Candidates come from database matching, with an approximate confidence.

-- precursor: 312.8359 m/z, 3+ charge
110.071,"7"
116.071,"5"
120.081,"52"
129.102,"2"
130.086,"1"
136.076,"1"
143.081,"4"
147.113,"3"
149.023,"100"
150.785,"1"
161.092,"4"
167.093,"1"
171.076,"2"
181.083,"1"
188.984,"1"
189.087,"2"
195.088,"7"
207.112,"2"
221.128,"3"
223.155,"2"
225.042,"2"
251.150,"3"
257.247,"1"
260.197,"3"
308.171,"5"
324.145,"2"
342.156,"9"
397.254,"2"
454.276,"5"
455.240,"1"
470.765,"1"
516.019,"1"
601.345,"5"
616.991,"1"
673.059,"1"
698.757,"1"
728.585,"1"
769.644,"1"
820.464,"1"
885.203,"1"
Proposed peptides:
* FSTFGHLK [99%]
Modifications: none; Chemical formula: C45H65N11O11; Calculated monoisotopic mass: 935.4865 Da; Error: -0.7 ppm; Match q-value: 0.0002; Source protein: Uncharacterized protein (CHLRE_08g382800v5, A0A2K3DI58); Residues: 419-426; Species: Chlamydomonas reinhardtii; Neutral mass: 935.486 Da
Annotation:
110.071  H immonium
120.081  F immonium
129.102  y1-H2O
130.086  y1-NH3
147.113  y1
207.112  a2
260.197  y2
308.171  internal GHL
342.156  internal FGH
397.254  y3
454.276  y4
455.240  internal FGHL
601.345  y5

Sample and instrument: Biological source: Chlamydomonas reinhardtii. The sample: material: soluble secretome of mating gametes; extract: SDS-PAGE gel slice, tryptic digest. The protease used was trypsin. Instrument: Orbitrap Fusion.